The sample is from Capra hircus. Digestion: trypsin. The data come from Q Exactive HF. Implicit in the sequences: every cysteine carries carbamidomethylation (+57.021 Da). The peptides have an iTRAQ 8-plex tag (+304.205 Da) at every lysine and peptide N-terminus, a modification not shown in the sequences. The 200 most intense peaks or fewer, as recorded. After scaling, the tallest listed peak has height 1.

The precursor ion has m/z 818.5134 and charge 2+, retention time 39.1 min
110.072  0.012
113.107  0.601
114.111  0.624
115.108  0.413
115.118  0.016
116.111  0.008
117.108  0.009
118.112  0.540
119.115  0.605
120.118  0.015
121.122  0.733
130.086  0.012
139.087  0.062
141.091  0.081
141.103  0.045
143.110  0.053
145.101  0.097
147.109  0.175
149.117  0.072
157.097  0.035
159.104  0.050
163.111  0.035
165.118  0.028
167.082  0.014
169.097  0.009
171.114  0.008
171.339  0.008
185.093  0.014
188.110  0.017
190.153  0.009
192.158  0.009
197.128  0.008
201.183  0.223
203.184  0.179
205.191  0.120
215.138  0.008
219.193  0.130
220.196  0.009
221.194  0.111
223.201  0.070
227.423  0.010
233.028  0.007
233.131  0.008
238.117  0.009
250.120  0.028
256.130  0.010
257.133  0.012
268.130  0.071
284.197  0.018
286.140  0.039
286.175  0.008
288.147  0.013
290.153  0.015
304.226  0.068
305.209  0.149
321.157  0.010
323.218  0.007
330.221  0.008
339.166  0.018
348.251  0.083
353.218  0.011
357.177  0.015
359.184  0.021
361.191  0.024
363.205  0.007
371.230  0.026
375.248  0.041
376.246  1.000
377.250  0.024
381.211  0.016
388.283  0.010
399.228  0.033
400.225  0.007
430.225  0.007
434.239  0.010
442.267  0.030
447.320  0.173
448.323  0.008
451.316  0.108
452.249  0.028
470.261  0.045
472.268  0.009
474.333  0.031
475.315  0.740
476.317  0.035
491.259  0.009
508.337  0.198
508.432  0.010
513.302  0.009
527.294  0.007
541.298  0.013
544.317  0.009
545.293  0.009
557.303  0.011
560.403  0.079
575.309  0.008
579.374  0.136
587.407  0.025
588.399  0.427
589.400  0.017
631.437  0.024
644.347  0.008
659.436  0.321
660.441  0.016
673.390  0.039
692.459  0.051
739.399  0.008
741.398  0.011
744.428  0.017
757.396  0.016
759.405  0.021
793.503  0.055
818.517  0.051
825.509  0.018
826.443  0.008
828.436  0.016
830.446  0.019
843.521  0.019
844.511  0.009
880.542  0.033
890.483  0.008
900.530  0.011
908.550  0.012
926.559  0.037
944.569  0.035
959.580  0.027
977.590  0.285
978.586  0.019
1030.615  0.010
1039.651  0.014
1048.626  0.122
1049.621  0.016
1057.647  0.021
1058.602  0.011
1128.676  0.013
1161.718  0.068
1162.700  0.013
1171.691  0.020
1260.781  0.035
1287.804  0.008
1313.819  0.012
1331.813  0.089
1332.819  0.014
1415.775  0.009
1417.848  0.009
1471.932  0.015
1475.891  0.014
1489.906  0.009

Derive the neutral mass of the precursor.
1635.012 Da = 2 × (m/z − 1.00728).

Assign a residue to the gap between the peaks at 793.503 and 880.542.
Delta = 87.039; match: serine (S) (residue mass 87.032).

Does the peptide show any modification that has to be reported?
None to report.

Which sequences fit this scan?
AVIAPSTLAGK
Estimated confidence: 0.99

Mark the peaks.
451.316 y1, 508.337 y2, 579.374 y3, 692.459 y4, 793.503 y5, 880.542 y6, 977.590 y7, 1048.626 y8, 1161.718 y9, 1260.781 y10, 376.246 b1, 475.315 b2, 588.399 b3, 659.436 b4, 843.521 b6, 944.569 b7, 1057.647 b8, 1128.676 b9, 959.580 y7-H2O, 1030.615 y8-H2O, 825.509 b6-H2O, 926.559 b7-H2O, 1039.651 b8-H2O, 348.251 a1, 447.320 a2, 560.403 a3, 631.437 a4, 818.517 precursor^2+, 141.103 internal-AP-CO, 157.097 internal-PS-CO, 167.082 internal-PS-H2O, 169.097 internal-AP, 185.093 internal-PS, 197.128 internal-TL-H2O, 215.138 internal-TL, 238.117 internal-APS-H2O, 256.130 internal-APS, 268.130 internal-PST-H2O, 284.197 internal-VIA, 286.140 internal-PST, 286.175 internal-TLA, 357.177 internal-APST, 470.261 internal-PSTLA, 305.209 intact tag, 113.107 reporter, 114.111 reporter, 115.108 reporter, 115.118 reporter, 116.111 reporter, 117.108 reporter, 118.112 reporter, 119.115 reporter, 120.118 reporter, 121.122 reporter, 377.250 b1 isotope, 448.323 a2 isotope, 476.317 b2 isotope, 589.400 b3 isotope, 660.441 b4 isotope, 978.586 y7 isotope, 1049.621 y8 isotope

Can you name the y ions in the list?
y1, y2, y3, y4, y5, y6, y7, y8, y9 and y10.

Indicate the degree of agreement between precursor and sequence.
Since the calculated m/z is 818.5163, the error works out to -3.6 ppm.